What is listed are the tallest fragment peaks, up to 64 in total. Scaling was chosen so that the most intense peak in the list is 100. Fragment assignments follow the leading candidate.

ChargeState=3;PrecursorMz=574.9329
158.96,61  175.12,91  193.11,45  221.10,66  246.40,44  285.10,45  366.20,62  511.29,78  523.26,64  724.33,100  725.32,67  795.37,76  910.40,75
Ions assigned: y1 (175.12); y4 (523.26); y6 (724.33); y7 (795.37); y8 (910.40); b2 (285.10); b2-CH4SO (221.10)
Possible peptides:
1) HM[Oxidation]ITGKEDASNNYAR | 90%
Molecular formula: C70H111N23O26S | Bonds covered: 6 of 14 | Termini: one end was not made by the enzyme | Order not fixed by the main ion series: H1-M2, I3-E7, S10-N11, N12-A14

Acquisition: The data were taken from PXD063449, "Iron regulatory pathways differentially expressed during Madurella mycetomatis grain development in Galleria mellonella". Sample from Madurella mycetomatis. Experimental condition: strain: MM55; material: mycelia; treatment: iron limitation; time: 7 days; medium: iron-deplete yeast nitrogen base with glucose and glutamine, pH 6.5; extract: SDS lysate, FASP tryptic digest. Peptides were generated by digestion with trypsin. Spectra from Q Exactive, fragmentation method HCD.